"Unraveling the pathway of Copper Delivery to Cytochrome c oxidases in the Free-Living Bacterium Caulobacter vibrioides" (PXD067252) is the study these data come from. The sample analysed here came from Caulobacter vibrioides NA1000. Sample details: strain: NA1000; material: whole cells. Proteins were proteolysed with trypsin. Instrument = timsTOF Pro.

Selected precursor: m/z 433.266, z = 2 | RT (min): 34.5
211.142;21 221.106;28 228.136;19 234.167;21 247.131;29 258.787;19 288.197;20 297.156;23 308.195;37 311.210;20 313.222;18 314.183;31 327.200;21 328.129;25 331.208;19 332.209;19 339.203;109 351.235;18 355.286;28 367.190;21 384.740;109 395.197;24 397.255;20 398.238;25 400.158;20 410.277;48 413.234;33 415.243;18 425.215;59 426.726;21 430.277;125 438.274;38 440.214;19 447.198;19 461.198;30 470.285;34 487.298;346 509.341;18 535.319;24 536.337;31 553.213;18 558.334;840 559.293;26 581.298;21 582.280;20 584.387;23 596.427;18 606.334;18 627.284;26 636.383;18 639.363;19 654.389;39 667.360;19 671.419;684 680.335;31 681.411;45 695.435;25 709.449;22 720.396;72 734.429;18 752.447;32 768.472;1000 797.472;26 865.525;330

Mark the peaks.
211.14 (internal-PL) | 228.14 (internal-AGV) | 308.20 (b3) | 314.18 (y3-NH3) | 327.20 (internal-AGVV) | 331.21 (y3) | 339.20 (internal-PLAG) | 384.74 (y8²⁺) | 430.28 (y4) | 438.27 (internal-PLAGV) | 487.30 (y5) | 535.32 (b6) | 558.33 (y6) | 654.39 (y7-NH3) | 671.42 (y7) | 768.47 (y8) | 865.53 (parent)

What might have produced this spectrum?
PPLAGVVGR (confidence 0.99)

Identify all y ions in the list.
y3, y4, y5, y6, y7 and y8.

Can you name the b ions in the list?
b3 and b6.